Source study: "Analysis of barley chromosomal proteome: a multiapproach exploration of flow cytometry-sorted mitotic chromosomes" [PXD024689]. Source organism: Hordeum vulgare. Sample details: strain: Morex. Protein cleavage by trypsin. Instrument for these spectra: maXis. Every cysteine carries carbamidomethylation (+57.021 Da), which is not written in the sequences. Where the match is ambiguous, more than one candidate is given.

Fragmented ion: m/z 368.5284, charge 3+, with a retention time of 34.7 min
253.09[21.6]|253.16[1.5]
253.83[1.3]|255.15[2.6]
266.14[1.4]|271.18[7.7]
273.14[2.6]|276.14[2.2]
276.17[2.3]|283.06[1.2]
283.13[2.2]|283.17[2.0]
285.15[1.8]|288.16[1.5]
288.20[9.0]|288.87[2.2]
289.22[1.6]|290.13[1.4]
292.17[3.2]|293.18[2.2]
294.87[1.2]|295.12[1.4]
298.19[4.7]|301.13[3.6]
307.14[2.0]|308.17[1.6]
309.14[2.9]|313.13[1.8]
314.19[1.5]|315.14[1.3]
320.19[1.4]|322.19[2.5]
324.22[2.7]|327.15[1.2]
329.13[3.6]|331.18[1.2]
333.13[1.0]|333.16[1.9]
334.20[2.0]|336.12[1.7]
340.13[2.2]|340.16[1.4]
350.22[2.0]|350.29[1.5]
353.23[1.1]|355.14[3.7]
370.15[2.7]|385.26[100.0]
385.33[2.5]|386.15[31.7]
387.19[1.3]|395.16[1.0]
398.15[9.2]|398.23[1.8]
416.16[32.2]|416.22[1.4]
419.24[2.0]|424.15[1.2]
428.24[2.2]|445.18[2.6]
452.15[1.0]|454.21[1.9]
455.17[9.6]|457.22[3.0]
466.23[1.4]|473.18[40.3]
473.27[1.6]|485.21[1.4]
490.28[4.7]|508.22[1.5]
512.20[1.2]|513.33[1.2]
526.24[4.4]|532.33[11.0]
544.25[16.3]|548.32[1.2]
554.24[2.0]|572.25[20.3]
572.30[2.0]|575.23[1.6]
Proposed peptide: DHYGVFPLR, 0.99
Modifications: none | Molecular formula: C52H74N14O13 | Mass error: +6.7 ppm | Intensity explained: 65% | Backbone bonds with an ion: 6 of 8 | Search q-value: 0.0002 | From protein: DNA topoisomerase 2 (LOC123401725, A0A8I6YCV4) | Species: Hordeum vulgare
Identified fragments: b2 253.09, y2-NH3 271.18, y2 288.20, internal HY 301.13, y3 385.26, b3-H2O 398.15, b3 416.16, a4 445.18, b4-H2O 455.17, internal HYGV 457.22, b4 473.18, y4 532.33, a5 544.25, b5-H2O 554.24, b5 572.25